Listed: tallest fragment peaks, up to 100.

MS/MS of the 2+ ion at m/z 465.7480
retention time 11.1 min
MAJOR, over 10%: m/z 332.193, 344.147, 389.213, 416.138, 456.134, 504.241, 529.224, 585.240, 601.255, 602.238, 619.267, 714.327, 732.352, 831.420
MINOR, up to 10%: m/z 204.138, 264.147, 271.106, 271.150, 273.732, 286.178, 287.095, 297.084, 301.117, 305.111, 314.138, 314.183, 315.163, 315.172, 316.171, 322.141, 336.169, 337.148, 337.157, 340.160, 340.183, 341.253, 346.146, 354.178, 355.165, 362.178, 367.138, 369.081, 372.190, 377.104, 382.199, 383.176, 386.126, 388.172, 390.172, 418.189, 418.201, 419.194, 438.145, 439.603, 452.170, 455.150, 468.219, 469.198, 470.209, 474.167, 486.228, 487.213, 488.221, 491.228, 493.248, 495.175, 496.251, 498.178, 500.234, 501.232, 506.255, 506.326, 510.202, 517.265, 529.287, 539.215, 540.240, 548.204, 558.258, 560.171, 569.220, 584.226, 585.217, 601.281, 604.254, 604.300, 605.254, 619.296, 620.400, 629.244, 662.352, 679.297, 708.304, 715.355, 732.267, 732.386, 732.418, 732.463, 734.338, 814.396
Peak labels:
internal-DGQ 301.117
y3-H2O 314.183
y3-NH3 315.163
y3 332.193
internal-IDD 344.147
y4-NH3 372.190
y4 389.213
internal-DDGQ 416.138
y5-H2O 486.228
y5-NH3 487.213
y5 504.241
y6-H2O 601.255
y6-NH3 602.238
y6 619.267
y7 732.352
y8-NH3 814.396
y8 831.420
Shortlist:
1. VVIDDGQGK	high
Monoisotopic mass: 929.4818 Da | Precursor mass error: -0.4 ppm | Share of listed intensity explained: 56% | Cleavages seen: 6 of 8 | From protein: C3/C5 convertase (LOC116064868, A0A8C9YEC5)

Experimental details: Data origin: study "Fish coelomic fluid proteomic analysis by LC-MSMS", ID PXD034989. The digest was prepared with trypsin. Mass spectrometer: timsTOF Pro.